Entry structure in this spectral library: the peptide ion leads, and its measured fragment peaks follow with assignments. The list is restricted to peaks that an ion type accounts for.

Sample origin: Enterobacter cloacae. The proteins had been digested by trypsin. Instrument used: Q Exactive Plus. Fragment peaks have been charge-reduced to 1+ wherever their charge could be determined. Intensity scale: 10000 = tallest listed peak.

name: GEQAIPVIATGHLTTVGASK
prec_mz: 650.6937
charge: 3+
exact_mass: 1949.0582
moz: [147.113, 157.134, 159.077, 169.134, 172.108, 185.129, 187.072, 197.129, 200.103, 228.136, 230.114, 234.146, 240.099, 258.110, 310.214, 313.187, 315.131, 358.174, 362.206, 368.157, 381.252, 386.169, 471.259, 499.255, 663.369, 776.459, 913.520, 970.534, 1071.587, 1142.623, 1255.710, 1354.782, 1433.807, 1451.828, 1564.925, 1746.002]
int: [540, 645, 1094, 1305, 254, 330, 1207, 1896, 525, 292, 289, 762, 377, 356, 1014, 444, 1863, 365, 865, 417, 386, 2494, 270, 278, 942, 363, 461, 1328, 2206, 2415, 3616, 579, 836, 10000, 776, 602]
ann: ["y1", "int AI-CO", "a2", "int PV-CO", "int QA-CO", "int AI", "b2", "int PV", "int QA", "int VGA", "int ATG", "y2", "int EQ-H2O", "int EQ", "int IPV", "int QAI", "b3", "a4", "y4", "b4-H2O", "int AIPV", "b4", "a5", "b5", "y7", "y8", "y9", "y10", "y11", "y12", "y13", "y14", "y15-H2O", "y15", "y16", "y18-H2O"]
How sure: 99%

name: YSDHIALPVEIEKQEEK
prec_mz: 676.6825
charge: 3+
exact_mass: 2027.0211
moz: [147.113, 157.134, 169.134, 185.129, 197.129, 258.146, 276.157, 326.173, 386.704, 449.229, 475.197, 503.195, 516.770, 533.264, 588.283, 616.284, 661.357, 671.368, 687.312, 772.395, 790.399, 800.397, 903.481, 996.512, 1014.522, 1032.528, 1125.563, 1131.600, 1228.647, 1349.684, 1525.865, 2028.035]
int: [1192, 547, 1210, 578, 907, 1549, 1103, 1164, 756, 1390, 982, 1143, 528, 877, 984, 1607, 2041, 579, 3375, 1779, 3220, 10000, 3536, 940, 1219, 4452, 1666, 1109, 5619, 1473, 764, 3591]
ann: ["y1", "int IA-CO", "int PV-CO", "int IA", "int PV", "y2-H2O", "y2", "int PVE", "y6-H2O^2+", "b8^2+", "a4", "b4", "y8^2+", "y4", "a5", "b5", "y5", "y11^2+", "b6", "y6-H2O", "y6", "b7", "y7", "b9", "y8-H2O", "y8", "b10", "y9", "y10", "b12-H2O", "y13", "parent"]
How sure: 99%

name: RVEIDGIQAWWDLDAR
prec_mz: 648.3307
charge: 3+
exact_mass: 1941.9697
moz: [158.093, 159.092, 172.108, 175.119, 200.103, 230.130, 246.156, 258.125, 302.114, 361.183, 385.219, 456.249, 474.268, 498.303, 589.294, 613.331, 670.352, 755.442, 758.347, 765.422, 775.373, 783.437, 883.498, 911.495, 944.429, 954.537, 961.453, 965.510, 982.531, 1032.491, 1140.616, 1142.538, 1143.522, 1160.551, 1168.612]
int: [240, 6421, 257, 1055, 328, 303, 5254, 436, 249, 724, 537, 335, 2435, 497, 4670, 2881, 10000, 2888, 812, 303, 9795, 6704, 630, 3101, 404, 2617, 5454, 394, 6392, 4768, 775, 770, 791, 1005, 1982]
ann: ["y1-NH3", "Imm-W", "int QA-CO", "y1", "int QA", "int AW-CO", "y2", "int AW", "int WD", "y3", "b3", "b8^2+", "y4", "b4", "y5", "b5", "b6", "a7", "y6-NH3", "b7-H2O", "y6", "b7", "a8", "b8", "y7-NH3", "a9", "y7", "b9-NH3", "b9", "y8", "a10", "y9-H2O", "y9-NH3", "y9", "b10"]
How sure: 99%